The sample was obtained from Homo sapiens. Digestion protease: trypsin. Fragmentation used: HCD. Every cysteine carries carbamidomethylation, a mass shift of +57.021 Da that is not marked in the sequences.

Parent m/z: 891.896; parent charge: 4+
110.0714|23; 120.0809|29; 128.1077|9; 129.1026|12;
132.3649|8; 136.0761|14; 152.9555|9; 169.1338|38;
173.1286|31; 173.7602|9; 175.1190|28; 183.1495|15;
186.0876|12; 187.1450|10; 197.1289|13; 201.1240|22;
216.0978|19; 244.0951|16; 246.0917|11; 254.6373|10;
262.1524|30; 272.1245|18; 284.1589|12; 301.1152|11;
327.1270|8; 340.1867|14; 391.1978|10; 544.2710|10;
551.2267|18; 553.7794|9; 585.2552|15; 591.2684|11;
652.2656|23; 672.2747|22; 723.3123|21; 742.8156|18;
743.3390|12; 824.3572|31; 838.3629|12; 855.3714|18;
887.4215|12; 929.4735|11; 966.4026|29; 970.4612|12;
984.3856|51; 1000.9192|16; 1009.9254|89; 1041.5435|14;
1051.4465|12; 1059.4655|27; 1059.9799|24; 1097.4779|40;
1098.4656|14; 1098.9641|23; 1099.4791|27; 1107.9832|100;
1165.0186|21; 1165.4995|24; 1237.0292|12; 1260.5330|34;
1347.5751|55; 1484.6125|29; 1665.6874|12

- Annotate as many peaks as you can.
  175.12 = y1, 262.15 = y2, 391.20 = y3, 551.23 = y4, 652.27 = y5, 723.31 = y6, 824.36 = y7, 984.39 = y8, 1097.48 = y9, 1260.53 = y10, 1347.58 = y11, 1484.61 = y12, 742.82 = y12^2, 966.40 = y16^2, 1009.93 = y17^2, 1059.47 = y18^2, 1107.98 = y19^2, 1165.02 = y20^2, 201.12 = b2, 1000.92 = y17-H2O^2, 1098.96 = y19-H2O^2, 1099.48 = y19-NH3^2, 585.26 = b6-NH3, 173.13 = a2, 169.13 = internal-PV-CO, 197.13 = internal-PV, 216.10 = internal-TN, 244.10 = internal-NE, 246.09 = internal-MN, 284.16 = internal-PVS, 301.12 = internal-NEG, 110.07 = Imm-H, 120.08 = Imm-F, 136.08 = Imm-Y

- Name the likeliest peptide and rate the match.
  VTNEGTTSTLTMNPVSFGNEHSYLCTATCESR - 99%

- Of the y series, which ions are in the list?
  y1, y2, y3, y4, y5, y6, y7, y8, y9, y10, y11, y12, y16, y17, y18, y19 and y20.

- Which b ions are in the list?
  b2.

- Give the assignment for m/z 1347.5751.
  m/z 1347.5751 is labelled y11, which refers to the last 11 residues (SYLCTATCESR), charge 1+.

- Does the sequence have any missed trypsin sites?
  Missed sites: 0.